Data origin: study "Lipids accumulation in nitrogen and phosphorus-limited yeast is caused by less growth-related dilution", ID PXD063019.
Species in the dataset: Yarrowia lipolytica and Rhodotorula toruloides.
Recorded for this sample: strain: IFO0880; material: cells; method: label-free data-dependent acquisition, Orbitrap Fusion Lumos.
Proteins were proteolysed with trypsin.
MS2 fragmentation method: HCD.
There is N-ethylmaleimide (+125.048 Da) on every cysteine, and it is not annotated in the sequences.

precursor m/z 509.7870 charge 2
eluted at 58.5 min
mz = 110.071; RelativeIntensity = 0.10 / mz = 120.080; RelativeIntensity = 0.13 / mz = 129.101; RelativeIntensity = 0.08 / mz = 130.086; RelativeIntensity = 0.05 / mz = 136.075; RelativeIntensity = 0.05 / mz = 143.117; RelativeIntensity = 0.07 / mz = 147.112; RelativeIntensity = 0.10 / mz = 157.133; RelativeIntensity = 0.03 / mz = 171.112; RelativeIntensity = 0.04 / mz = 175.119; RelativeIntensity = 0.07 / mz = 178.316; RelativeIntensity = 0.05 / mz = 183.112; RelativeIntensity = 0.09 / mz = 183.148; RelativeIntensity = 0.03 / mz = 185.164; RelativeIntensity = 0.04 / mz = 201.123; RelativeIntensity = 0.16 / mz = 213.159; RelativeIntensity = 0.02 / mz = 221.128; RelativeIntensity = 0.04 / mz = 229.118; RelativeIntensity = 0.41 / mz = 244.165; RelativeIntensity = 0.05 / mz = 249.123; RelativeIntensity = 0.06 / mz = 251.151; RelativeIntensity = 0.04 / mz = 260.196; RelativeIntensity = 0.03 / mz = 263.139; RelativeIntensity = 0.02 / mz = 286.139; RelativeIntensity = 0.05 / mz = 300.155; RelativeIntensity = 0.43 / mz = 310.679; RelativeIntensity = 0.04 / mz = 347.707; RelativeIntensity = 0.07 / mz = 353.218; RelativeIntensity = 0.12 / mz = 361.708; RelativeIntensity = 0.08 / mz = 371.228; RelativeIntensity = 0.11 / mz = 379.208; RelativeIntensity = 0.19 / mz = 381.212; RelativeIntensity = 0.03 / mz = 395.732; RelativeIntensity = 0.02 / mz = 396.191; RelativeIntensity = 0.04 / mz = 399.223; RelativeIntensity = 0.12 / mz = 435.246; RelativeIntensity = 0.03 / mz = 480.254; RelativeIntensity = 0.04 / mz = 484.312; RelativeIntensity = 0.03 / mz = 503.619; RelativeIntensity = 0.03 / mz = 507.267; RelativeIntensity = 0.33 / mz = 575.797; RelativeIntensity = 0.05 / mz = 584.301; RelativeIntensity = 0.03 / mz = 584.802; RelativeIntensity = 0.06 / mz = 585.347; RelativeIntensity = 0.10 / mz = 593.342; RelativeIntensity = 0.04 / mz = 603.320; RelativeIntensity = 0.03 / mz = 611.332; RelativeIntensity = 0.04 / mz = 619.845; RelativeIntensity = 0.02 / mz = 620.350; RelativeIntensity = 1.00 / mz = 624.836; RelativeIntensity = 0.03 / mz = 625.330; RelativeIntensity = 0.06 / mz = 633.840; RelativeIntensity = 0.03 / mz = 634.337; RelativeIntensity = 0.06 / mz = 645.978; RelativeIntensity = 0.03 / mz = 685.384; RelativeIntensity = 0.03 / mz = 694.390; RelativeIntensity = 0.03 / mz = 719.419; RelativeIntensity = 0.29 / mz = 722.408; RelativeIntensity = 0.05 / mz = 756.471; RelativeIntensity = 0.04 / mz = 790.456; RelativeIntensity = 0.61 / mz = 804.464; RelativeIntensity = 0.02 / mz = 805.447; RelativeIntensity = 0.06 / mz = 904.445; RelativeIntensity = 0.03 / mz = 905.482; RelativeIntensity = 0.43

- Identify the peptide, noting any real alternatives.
  LDAVLQGFR - 0.99

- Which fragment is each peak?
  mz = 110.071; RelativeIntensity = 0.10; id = ? / mz = 120.080; RelativeIntensity = 0.13; id = immonium F / mz = 129.101; RelativeIntensity = 0.08; id = ? / mz = 130.086; RelativeIntensity = 0.05; id = ? / mz = 136.075; RelativeIntensity = 0.05; id = ? / mz = 143.117; RelativeIntensity = 0.07; id = int. AV-CO / mz = 147.112; RelativeIntensity = 0.10; id = ? / mz = 157.133; RelativeIntensity = 0.03; id = ? / mz = 171.112; RelativeIntensity = 0.04; id = int. AV / mz = 175.119; RelativeIntensity = 0.07; id = y1 / mz = 178.316; RelativeIntensity = 0.05; id = ? / mz = 183.112; RelativeIntensity = 0.09; id = ? / mz = 183.148; RelativeIntensity = 0.03; id = ? / mz = 185.164; RelativeIntensity = 0.04; id = int. VL-CO / mz = 201.123; RelativeIntensity = 0.16; id = a2 / mz = 213.159; RelativeIntensity = 0.02; id = int. VL / mz = 221.128; RelativeIntensity = 0.04; id = ? / mz = 229.118; RelativeIntensity = 0.41; id = b2 / mz = 244.165; RelativeIntensity = 0.05; id = ? / mz = 249.123; RelativeIntensity = 0.06; id = ? / mz = 251.151; RelativeIntensity = 0.04; id = ? / mz = 260.196; RelativeIntensity = 0.03; id = ? / mz = 263.139; RelativeIntensity = 0.02; id = ? / mz = 286.139; RelativeIntensity = 0.05; id = int. DAV / mz = 300.155; RelativeIntensity = 0.43; id = b3 / mz = 310.679; RelativeIntensity = 0.04; id = y5^2 / mz = 347.707; RelativeIntensity = 0.07; id = ? / mz = 353.218; RelativeIntensity = 0.12; id = ? / mz = 361.708; RelativeIntensity = 0.08; id = ? / mz = 371.228; RelativeIntensity = 0.11; id = a4 / mz = 379.208; RelativeIntensity = 0.19; id = y3 / mz = 381.212; RelativeIntensity = 0.03; id = b4-H2O / mz = 395.732; RelativeIntensity = 0.02; id = y7^2 / mz = 396.191; RelativeIntensity = 0.04; id = ? / mz = 399.223; RelativeIntensity = 0.12; id = b4 / mz = 435.246; RelativeIntensity = 0.03; id = ? / mz = 480.254; RelativeIntensity = 0.04; id = ? / mz = 484.312; RelativeIntensity = 0.03; id = ? / mz = 503.619; RelativeIntensity = 0.03; id = ? / mz = 507.267; RelativeIntensity = 0.33; id = y4 / mz = 575.797; RelativeIntensity = 0.05; id = ? / mz = 584.301; RelativeIntensity = 0.03; id = ? / mz = 584.802; RelativeIntensity = 0.06; id = ? / mz = 585.347; RelativeIntensity = 0.10; id = ? / mz = 593.342; RelativeIntensity = 0.04; id = ? / mz = 603.320; RelativeIntensity = 0.03; id = y5-NH3 / mz = 611.332; RelativeIntensity = 0.04; id = ? / mz = 619.845; RelativeIntensity = 0.02; id = ? / mz = 620.350; RelativeIntensity = 1.00; id = y5 / mz = 624.836; RelativeIntensity = 0.03; id = ? / mz = 625.330; RelativeIntensity = 0.06; id = ? / mz = 633.840; RelativeIntensity = 0.03; id = ? / mz = 634.337; RelativeIntensity = 0.06; id = ? / mz = 645.978; RelativeIntensity = 0.03; id = ? / mz = 685.384; RelativeIntensity = 0.03; id = ? / mz = 694.390; RelativeIntensity = 0.03; id = ? / mz = 719.419; RelativeIntensity = 0.29; id = y6 / mz = 722.408; RelativeIntensity = 0.05; id = ? / mz = 756.471; RelativeIntensity = 0.04; id = ? / mz = 790.456; RelativeIntensity = 0.61; id = y7 / mz = 804.464; RelativeIntensity = 0.02; id = ? / mz = 805.447; RelativeIntensity = 0.06; id = ? / mz = 904.445; RelativeIntensity = 0.03; id = ? / mz = 905.482; RelativeIntensity = 0.43; id = y8

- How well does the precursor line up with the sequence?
  -1.3 ppm, based on a calculated m/z of 509.7876.

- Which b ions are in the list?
  b2, b3 and b4.